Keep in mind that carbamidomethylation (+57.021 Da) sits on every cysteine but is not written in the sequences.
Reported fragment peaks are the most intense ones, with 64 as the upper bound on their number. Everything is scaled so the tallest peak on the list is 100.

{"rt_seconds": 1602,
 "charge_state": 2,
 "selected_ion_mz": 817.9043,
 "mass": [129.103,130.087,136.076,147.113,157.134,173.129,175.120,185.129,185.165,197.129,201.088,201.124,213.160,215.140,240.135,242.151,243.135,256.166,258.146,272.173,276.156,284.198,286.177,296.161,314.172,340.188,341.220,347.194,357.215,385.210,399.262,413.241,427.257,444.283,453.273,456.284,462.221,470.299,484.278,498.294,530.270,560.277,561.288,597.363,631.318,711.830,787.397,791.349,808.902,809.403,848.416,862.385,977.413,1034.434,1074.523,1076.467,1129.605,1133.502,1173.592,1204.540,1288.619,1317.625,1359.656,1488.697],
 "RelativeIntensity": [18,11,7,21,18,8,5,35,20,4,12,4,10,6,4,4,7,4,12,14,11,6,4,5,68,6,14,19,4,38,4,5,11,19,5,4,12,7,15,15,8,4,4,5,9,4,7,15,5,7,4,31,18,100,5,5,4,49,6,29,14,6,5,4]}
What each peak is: {"147.113": "y1 +K", "276.156": "y2 +E", "347.194": "y3 +A", "462.221": "y4 +D", "561.288": "y5 +V", "848.416": "y7 +WT", "560.277": "y9++ +RD", "711.830": "y12++ +STD", "213.160": "b2 +VL", "787.397": "b7", "1074.523": "b9 +WT", "1173.592": "b10 +V", "1288.619": "b11 +D", "1359.656": "b12 +A", "1488.697": "b13 +E", "129.103": "y1-H2O", "130.087": "y1-NH3", "258.146": "y2-H2O", "185.165": "a2", "808.902": "precursor-H2O++", "809.403": "precursor-H2O++ isotope"}
Best hit: VLSTDRDWTVDAEK [firm]
Molecular formula: C70H111N19O26
Monoisotopic mass: 1633.7948 Da
Precursor mass error: -0.4 ppm
Intensity explained: 24%
Stretches of unproven order: V1-L2, S3-D5, R6-D7, W8-T9

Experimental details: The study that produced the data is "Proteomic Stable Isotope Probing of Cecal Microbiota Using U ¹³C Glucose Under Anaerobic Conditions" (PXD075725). The sample: organism: mouse cecal microbiota; treatment: 100% U-13C glucose labelling; medium: deoxygenated M9 medium with 0.3 g/L sodium thioglycolate; setting: anaerobic incubation. Digestion protease: trypsin. The measurements used Orbitrap Fusion Lumos as the mass spectrometer and HCD for fragmentation.